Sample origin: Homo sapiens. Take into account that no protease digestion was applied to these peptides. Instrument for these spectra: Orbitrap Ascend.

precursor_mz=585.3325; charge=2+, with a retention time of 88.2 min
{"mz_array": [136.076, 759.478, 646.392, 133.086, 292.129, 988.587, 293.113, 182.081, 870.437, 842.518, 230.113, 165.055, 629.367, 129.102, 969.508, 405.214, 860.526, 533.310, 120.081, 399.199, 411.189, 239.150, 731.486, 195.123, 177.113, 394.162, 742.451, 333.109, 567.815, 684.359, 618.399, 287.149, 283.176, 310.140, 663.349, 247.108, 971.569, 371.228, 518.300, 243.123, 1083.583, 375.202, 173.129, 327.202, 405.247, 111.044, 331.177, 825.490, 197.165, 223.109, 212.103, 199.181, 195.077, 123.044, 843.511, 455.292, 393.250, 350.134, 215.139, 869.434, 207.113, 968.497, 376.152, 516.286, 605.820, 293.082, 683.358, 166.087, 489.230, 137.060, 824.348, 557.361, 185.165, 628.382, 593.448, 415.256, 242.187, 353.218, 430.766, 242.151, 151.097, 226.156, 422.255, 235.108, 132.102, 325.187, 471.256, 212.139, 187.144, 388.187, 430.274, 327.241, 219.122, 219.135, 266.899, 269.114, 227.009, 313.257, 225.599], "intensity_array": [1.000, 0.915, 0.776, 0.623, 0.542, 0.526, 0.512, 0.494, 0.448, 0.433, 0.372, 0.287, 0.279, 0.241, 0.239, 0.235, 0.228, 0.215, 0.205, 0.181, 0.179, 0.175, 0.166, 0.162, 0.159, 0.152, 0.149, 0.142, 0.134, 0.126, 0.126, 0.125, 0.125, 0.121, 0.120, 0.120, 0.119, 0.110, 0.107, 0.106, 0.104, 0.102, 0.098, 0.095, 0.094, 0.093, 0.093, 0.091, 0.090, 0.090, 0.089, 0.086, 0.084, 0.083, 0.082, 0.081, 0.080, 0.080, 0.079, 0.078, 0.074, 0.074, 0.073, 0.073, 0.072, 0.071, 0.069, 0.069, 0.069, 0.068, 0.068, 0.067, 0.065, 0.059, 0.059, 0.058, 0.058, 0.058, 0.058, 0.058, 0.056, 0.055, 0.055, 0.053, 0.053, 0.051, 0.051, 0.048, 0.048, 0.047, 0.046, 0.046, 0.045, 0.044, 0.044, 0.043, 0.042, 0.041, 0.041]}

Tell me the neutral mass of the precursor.
The neutral mass is 1168.650 Da, from (m/z − 1.00728) × 2.

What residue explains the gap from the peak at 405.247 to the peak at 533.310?
The gap comes to 128.063. The residue that fits is glutamine (Q), residue mass 128.059.

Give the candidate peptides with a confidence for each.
{"KLYQLLTQY": "99%"}

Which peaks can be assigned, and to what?
136.076 -> imm. Y, 759.478 -> b6, 646.392 -> b5, 292.129 -> y2-H2O, 988.587 -> b8, 293.113 -> y2-NH3, 182.081 -> y1, 842.518 -> b7-H2O, 230.113 -> int(TQ), 629.367 -> b5-NH3, 405.214 -> int(LYQ), 860.526 -> b7, 533.310 -> b4, 411.189 -> y3, 731.486 -> a6, 394.162 -> y3-NH3, 742.451 -> b6-NH3, 618.399 -> a5, 310.140 -> y2, 518.300 -> int(LYQL), 405.247 -> b3, 212.103 -> int(TQ-H2O), 215.139 -> int(LT), 516.286 -> b4-NH3, 628.382 -> b5-H2O, 242.187 -> b2, 430.766 -> b7++, 242.151 -> int(QL), 422.255 -> b7-NH3++, 187.144 -> int(LT-CO)

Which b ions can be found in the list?
b2, b3, b4, b5, b6, b7 and b8.